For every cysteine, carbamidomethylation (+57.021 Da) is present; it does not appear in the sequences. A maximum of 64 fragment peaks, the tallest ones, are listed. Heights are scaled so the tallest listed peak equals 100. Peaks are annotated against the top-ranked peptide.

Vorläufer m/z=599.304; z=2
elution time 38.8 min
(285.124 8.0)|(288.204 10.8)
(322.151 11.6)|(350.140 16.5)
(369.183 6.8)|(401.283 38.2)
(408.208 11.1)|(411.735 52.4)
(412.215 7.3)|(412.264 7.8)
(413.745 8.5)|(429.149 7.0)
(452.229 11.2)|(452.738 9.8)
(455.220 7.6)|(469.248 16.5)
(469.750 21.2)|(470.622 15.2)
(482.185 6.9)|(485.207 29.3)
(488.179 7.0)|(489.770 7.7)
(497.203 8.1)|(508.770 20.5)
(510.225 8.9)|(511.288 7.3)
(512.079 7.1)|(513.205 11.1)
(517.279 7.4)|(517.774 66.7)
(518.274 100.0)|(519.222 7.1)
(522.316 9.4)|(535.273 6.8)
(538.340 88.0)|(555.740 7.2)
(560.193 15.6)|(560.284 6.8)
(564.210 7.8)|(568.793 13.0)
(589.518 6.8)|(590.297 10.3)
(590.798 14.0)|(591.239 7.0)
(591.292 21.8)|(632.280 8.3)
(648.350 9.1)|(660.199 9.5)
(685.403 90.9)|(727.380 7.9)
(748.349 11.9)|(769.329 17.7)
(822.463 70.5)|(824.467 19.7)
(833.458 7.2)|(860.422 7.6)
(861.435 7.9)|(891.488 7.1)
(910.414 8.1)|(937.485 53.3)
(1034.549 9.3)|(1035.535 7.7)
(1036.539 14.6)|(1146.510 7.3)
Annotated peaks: y2 +LR = 288.204, y3 +L = 401.283, y4 +H = 538.340, y5 +F = 685.403, y6 +H = 822.463, y6 2+ = 411.735, y7 +D = 937.485, y7 2+ = 469.248, y8 +P = 1034.549, y8 2+ = 517.774, b4 = 513.205, b7 +FHL = 910.414, y8-H2O 2+ = 508.770, a4 = 485.207, precursor-H2O 2+ = 590.297, precursor-NH3 2+ = 590.798, internal PDH = 350.140, internal HFHL = 535.273
Top candidate: YPDHFHLLR, confident, 99%
Modifications: none; Molecular formula: C57H80N16O13; Cleavages seen: 7 of 8; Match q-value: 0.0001; Termini: one end was not made by the enzyme; Stretches of unproven order: L8-R9

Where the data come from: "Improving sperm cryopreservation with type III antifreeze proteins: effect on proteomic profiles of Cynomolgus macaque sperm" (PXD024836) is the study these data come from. Conditions of this sample: organism: Macaca fascicularis; material: sperm. Proteins were cut into peptides with trypsin. Mass spectrometer: timsTOF Pro.